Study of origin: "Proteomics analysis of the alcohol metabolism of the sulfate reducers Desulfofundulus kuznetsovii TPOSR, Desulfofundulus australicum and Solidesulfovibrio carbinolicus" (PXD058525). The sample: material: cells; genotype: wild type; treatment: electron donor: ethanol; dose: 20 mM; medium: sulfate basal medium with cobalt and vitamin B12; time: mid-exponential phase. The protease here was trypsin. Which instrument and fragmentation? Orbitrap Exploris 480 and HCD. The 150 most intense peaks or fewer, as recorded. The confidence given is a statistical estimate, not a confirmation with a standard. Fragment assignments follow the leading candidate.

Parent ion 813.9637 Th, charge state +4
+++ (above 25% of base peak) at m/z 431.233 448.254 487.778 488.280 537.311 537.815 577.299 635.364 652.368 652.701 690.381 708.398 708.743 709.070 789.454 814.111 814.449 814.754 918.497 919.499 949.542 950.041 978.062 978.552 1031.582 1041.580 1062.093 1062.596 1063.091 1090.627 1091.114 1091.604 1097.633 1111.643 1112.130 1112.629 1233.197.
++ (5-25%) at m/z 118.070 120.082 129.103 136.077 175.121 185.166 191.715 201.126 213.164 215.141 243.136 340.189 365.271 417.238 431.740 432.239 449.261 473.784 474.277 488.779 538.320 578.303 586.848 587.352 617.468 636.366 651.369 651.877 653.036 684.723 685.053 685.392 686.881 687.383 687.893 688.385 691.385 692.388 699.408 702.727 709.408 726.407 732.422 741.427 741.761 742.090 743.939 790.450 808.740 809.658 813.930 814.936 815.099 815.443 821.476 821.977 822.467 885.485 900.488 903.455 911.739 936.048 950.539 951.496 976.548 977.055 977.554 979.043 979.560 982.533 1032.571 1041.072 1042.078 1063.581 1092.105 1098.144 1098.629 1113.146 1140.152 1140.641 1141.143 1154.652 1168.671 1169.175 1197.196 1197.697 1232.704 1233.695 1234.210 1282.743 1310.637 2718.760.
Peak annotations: 175.121: y1 +R, 448.254: y4 +TTA, 577.299: y5 +E, 690.381: y6 +I, 789.454: y7 +V, 918.497: y8 +E, 1031.582: y9 +L, 976.548: y18^2, 1041.072: y19^2 +E, 1090.627: y20^2 +V, 1140.152: y21^2 +V, 213.164: b2 +VL, 635.364: b5 +REH, 732.422: b6 +P, 431.233: b7^2 +E, 487.778: b8^2 +I, 537.311: b9^2 +V, 586.848: b10^2 +V, 651.369: b11^2 +E, 686.881: b12^2 +A, 821.476: b14^2 +IR, 949.542: b16^2 +QQ, 978.062: b17^2 +G, 652.368: b17^3, 684.723: b18^3 +P, 1062.093: b19^2 +A, 708.398: b19^3, 1111.643: b20^2 +V, 741.427: b20^3, 1232.704: b22^2 +LE, 900.488: y8-H2O, 1032.571: y19-NH3^2, 1154.652: b10-H2O, 185.166: a2, 215.141: internal-EI-CO, 243.136: internal-EI, 340.189: internal-PEI, 449.261: y4 M+1, 488.280: b8^2 M+1, 488.779: b8^2 M+2, 537.815: b9^2 M+1, 538.320: b9^2 M+2, 578.303: y5 M+1, 587.352: b10^2 M+1, 636.366: b5 M+1, 652.701: b17^3 M+1, 653.036: b17^3 M+2, 685.053: b18^3 M+1, 685.392: b18^3 M+2, 687.383: b12^2 M+1, 691.385: y6 M+1, 692.388: y6 M+2, 741.761: b20^3 M+1, 742.090: b20^3 M+2, 821.977: b14^2 M+1, 919.499: y8 M+1, 950.041: b16^2 M+1, 950.539: b16^2 M+2, 977.055: y18^2 M+1, 977.554: y18^2 M+2, 1041.580: y19^2 M+1, 1042.078: y19^2 M+2, 1062.596: b19^2 M+1, 1063.091: b19^2 M+2, 1233.197: b22^2 M+1, 1233.695: b22^2 M+2
Peptide: VLREHPEIVVEAIRQQGPAVLEVIETTAR
Est. probability: 99%
Lower-ranked matches: none in contention
Molecular formula: C143H242N42O44; Calculated monoisotopic mass: 3251.7990 Da; Intensity explained: 60%; Backbone bonds with an ion: 21 of 28; Order taken from the database: V1-L2, R3-H5, I13-R14, T26-A28